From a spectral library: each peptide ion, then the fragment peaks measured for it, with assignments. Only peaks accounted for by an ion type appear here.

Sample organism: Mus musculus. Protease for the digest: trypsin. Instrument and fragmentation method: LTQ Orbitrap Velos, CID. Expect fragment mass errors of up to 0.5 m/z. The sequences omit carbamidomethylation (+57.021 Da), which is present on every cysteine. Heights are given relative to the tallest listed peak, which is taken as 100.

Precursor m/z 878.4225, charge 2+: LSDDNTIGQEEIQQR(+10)
mz=441.34, i=12, id=y3 / mz=554.35, i=10, id=y4 / mz=628.29, i=4, id=b6-H2O
mz=629.48, i=4, id=b6-NH3 / mz=646.32, i=4, id=b6 / mz=683.48, i=15, id=y5
mz=741.51, i=13, id=b7-H2O / mz=742.50, i=13, id=b7-NH3 / mz=759.51, i=5, id=b7
mz=812.54, i=18, id=y6 / mz=926.49, i=3, id=b9-H2O / mz=927.53, i=4, id=b9-NH3
mz=940.54, i=14, id=y7 / mz=941.70, i=4, id=y7 isotope / mz=979.58, i=4, id=y8-H2O
mz=997.60, i=100, id=y8 / mz=998.58, i=31, id=y8 isotope / mz=1110.73, i=20, id=y9
mz=1111.66, i=8, id=y9 isotope / mz=1211.66, i=8, id=y10 / mz=1212.62, i=4, id=y10 isotope
mz=1298.58, i=3, id=b12-NH3
Reliability: very high

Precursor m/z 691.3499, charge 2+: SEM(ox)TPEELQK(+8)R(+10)
mz=364.29, i=4, id=b3 / mz=449.43, i=8, id=y3 / mz=459.45, i=13, id=y7 2+
mz=562.38, i=12, id=b5 / mz=820.63, i=10, id=y6 / mz=899.63, i=6, id=y7-H2O
mz=917.59, i=100, id=y7 / mz=918.59, i=32, id=y7 isotope / mz=1018.75, i=21, id=y8
mz=1019.71, i=5, id=y8 isotope
Reliability: very high

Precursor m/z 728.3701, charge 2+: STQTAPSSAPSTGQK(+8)
mz=317.31, i=2, id=b3 / mz=418.32, i=3, id=b4 / mz=471.26, i=17, id=b5-H2O
mz=489.27, i=8, id=b5 / mz=625.48, i=17, id=y6 / mz=634.55, i=3, id=y13 2+
mz=655.42, i=2, id=b7-H2O / mz=696.69, i=9, id=y7 / mz=697.89, i=4, id=y7 isotope
mz=783.57, i=2, id=y8 / mz=831.51, i=2, id=b9 / mz=870.64, i=3, id=y9
mz=967.62, i=100, id=y10 / mz=968.61, i=32, id=y10 isotope / mz=1038.59, i=5, id=y11
mz=1039.69, i=2, id=y11 isotope / mz=1139.63, i=3, id=y12 / mz=1140.62, i=2, id=y12 isotope
Reliability: very high